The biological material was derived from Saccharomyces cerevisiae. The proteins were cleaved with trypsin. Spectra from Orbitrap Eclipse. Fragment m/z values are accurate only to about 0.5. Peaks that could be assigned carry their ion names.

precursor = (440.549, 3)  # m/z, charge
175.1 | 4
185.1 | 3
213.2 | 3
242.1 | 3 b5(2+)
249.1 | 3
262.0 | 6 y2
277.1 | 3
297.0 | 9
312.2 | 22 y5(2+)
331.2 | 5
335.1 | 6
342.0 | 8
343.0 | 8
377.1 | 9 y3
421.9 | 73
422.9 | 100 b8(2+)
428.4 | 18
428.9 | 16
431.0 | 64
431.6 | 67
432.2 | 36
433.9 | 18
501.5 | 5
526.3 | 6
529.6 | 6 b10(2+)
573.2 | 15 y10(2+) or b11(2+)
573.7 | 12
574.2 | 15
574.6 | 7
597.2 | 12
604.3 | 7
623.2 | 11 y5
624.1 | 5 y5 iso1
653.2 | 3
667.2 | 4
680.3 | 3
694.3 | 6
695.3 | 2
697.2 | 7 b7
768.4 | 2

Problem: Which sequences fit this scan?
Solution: SSGNHTIFVDSR (almost certain)